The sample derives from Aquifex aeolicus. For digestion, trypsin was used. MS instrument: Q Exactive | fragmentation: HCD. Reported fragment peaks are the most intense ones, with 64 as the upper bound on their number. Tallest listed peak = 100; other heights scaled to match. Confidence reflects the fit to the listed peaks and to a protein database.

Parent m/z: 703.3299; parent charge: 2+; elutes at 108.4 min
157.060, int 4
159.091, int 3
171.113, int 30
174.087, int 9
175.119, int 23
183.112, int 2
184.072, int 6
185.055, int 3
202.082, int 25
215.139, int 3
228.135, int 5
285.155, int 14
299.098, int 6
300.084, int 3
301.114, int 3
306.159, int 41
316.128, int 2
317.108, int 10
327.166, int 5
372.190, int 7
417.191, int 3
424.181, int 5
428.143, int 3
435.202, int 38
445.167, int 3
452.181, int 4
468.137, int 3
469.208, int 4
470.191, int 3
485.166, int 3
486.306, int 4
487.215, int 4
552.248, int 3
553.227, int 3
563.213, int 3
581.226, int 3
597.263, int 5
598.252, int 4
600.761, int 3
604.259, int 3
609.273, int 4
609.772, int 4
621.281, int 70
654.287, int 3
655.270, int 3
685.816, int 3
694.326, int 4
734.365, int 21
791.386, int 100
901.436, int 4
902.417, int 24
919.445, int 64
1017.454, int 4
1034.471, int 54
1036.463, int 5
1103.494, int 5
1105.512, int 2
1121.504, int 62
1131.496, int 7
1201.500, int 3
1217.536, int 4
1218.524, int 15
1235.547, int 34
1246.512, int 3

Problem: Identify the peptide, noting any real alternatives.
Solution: GLNSDQGLWEMR - 99%

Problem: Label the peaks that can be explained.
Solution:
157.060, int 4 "?"
159.091, int 3 "immonium W"
171.113, int 30 "b2"
174.087, int 9 "int(NS-CO)"
175.119, int 23 "y1"
183.112, int 2 "?"
184.072, int 6 "int(NS-H2O)"
185.055, int 3 "?"
202.082, int 25 "int(NS)"
215.139, int 3 "?"
228.135, int 5 "int(LN)"
285.155, int 14 "b3"
299.098, int 6 "int(NSD-H2O)"
300.084, int 3 "?"
301.114, int 3 "int(DQG)"
306.159, int 41 "y2"
316.128, int 2 "int(WE)"
317.108, int 10 "int(NSD)"
327.166, int 5 "?"
372.190, int 7 "b4"
417.191, int 3 "y3-H2O"
424.181, int 5 "?"
428.143, int 3 "?"
435.202, int 38 "y3"
445.167, int 3 "int(NSDQ)"
452.181, int 4 "?"
468.137, int 3 "?"
469.208, int 4 "b5-H2O"
470.191, int 3 "b5-NH3"
485.166, int 3 "?"
486.306, int 4 "?"
487.215, int 4 "b5"
552.248, int 3 "y9-H2O(2+)"
553.227, int 3 "?"
563.213, int 3 "?"
581.226, int 3 "?"
597.263, int 5 "b6-H2O"
598.252, int 4 "b6-NH3"
600.761, int 3 "?"
604.259, int 3 "y4-NH3"
609.273, int 4 "y10-H2O(2+)"
609.772, int 4 "y10-H2O(2+) iso1"
621.281, int 70 "y4"
654.287, int 3 "b7-H2O"
655.270, int 3 "b7-NH3"
685.816, int 3 "?"
694.326, int 4 "p-H2O(2+)"
734.365, int 21 "y5"
791.386, int 100 "y6"
901.436, int 4 "y7-H2O"
902.417, int 24 "y7-NH3"
919.445, int 64 "y7"
1017.454, int 4 "y8-NH3"
1034.471, int 54 "y8"
1036.463, int 5 "?"
1103.494, int 5 "y9-H2O"
1105.512, int 2 "?"
1121.504, int 62 "y9"
1131.496, int 7 "?"
1201.500, int 3 "?"
1217.536, int 4 "y10-H2O"
1218.524, int 15 "y10-NH3"
1235.547, int 34 "y10"
1246.512, int 3 "?"

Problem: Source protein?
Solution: Ferredoxin oxidoreductase beta subunit (forB1, O67255), residues 245 to 256.

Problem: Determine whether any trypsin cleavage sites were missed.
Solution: None.

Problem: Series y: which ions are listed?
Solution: y1, y2, y3, y4, y5, y6, y7, y8, y9 and y10.